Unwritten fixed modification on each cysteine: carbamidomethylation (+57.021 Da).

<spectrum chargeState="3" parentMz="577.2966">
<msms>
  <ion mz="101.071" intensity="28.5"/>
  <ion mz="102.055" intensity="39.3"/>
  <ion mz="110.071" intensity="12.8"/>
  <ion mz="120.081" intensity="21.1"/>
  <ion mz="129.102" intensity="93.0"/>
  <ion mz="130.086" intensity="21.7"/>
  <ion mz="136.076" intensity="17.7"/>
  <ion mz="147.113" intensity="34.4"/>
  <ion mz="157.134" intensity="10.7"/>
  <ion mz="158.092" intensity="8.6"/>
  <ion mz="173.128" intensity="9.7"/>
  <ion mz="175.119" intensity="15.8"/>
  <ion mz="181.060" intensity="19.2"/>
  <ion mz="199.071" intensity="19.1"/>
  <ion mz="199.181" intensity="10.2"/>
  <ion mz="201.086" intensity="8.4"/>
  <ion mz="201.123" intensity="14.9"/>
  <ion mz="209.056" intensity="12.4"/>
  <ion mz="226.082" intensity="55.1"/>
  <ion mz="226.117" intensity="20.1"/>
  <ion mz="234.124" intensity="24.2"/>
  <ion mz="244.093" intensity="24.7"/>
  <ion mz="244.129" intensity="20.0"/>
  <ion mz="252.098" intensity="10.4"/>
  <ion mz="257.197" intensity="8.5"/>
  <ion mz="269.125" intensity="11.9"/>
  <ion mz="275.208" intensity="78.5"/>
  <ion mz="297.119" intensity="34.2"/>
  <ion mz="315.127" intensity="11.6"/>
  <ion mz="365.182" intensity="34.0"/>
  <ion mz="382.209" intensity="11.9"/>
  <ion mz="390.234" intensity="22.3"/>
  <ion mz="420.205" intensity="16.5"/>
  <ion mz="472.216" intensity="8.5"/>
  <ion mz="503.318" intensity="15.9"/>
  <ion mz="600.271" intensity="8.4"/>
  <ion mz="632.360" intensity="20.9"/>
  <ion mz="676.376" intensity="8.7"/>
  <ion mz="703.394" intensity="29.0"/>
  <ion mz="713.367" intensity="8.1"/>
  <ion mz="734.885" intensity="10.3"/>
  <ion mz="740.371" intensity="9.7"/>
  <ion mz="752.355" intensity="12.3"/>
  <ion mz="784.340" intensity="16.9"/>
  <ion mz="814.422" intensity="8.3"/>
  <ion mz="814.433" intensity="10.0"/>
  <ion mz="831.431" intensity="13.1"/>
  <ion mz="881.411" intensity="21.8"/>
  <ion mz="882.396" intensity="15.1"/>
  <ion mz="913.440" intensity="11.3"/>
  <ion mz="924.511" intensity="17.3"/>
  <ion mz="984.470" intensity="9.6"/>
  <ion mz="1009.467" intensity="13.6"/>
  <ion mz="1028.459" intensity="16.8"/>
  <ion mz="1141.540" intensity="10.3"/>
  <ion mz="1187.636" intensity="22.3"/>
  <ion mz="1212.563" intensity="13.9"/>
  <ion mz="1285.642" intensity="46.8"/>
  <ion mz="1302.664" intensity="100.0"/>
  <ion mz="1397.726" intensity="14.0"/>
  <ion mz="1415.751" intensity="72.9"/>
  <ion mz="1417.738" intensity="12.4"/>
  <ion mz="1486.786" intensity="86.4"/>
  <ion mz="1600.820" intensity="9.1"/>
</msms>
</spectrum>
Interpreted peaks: 147.113 is y1 | 275.208 is y2 | 390.234 is y3 | 503.318 is y4 | 632.360 is y5 | 703.394 is y6 | 1187.636 is y10 | 1302.664 is y11 | 1415.751 is y12 | 1486.786 is y13 | 1600.820 is y14 | 244.093 is b2 | 315.127 is b3 | 129.102 is y1-H2O | 130.086 is y1-NH3 | 257.197 is y2-H2O | 814.433 is y7-NH3 | 1285.642 is y11-NH3 | 1397.726 is y12-H2O | 734.885 is y13-H2O++ | 226.082 is b2-H2O | 297.119 is b3-H2O | 881.411 is b8-H2O | 882.396 is b8-NH3 | 1009.467 is b9-H2O | 102.055 is a1 | 201.086 is AE internal | 244.129 is DK internal | 472.216 is DRAE internal | 101.071 is imm. Q
Call: ENAIDRAEQAEIDKK
Estimated confidence: confident
PTMs: none
Formula: C71H120N22O28
Calculated monoisotopic mass: 1728.8642 Da
Precursor error: +2.2 ppm
Intensity explained: 67%
Bond coverage: 11 of 14
From protein: Tropomyosin 2 (beta) (tpm2, A0A0R4IM99)
Location: 16-30
Organism: Danio rerio
Residues whose order the peaks leave open: R6-Q9

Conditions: The sample was sourced from Danio rerio. Sample conditions: material: larval heads. The enzyme used for digestion was trypsin. Tandem mass spectra were obtained on Q Exactive. Peaks come from MaxQuant's processed lists, in which most multiply charged fragments are given as 1+.